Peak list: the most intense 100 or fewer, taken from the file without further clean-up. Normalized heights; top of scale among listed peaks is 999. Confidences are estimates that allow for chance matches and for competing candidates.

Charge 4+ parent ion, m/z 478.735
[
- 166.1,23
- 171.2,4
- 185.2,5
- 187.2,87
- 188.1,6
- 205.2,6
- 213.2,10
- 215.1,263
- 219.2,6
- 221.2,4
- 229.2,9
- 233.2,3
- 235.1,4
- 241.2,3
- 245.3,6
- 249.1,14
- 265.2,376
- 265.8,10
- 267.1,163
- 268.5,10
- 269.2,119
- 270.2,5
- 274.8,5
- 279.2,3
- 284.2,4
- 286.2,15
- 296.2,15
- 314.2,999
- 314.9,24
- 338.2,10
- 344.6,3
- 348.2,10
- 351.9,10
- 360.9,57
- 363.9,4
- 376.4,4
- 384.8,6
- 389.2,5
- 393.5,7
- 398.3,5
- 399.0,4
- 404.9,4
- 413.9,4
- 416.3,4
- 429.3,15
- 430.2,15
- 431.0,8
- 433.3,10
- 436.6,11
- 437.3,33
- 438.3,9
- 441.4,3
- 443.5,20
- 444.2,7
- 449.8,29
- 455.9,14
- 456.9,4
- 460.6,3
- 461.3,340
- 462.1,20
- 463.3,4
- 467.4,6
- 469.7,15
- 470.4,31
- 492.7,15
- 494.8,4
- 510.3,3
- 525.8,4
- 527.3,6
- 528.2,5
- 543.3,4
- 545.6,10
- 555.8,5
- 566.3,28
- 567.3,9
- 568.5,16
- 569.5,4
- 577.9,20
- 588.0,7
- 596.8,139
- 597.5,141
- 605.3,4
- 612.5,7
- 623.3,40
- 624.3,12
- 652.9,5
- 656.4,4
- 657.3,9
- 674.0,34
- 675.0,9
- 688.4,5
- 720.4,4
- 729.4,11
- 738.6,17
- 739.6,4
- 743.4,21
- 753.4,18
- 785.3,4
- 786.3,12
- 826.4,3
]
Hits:
* SPKRFPC[Carbamidomethyl]DFGPGEVRY, probability 90%
Modifications: carbamidomethylation on C7
Bond coverage: 4 of 15
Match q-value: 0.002
Organism: Homo sapiens
Neutral mass: 1910.911 Da
Assigned peaks: 437.3 y3 | 566.3 y4 | 623.3 y5 | 360.9 y6(2+) | 596.8 b10(2+) | 674.0 b12(2+) | 449.8 b12(3+) | 438.3 y3 isotope | 567.3 y4 isotope | 624.3 y5 isotope

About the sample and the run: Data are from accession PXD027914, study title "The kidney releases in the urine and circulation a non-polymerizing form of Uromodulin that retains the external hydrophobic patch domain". Organism(s): Homo sapiens. enzyme=chymotrypsin. Acquired with CID fragmentation. Fragment m/z values are accurate only to about 0.5.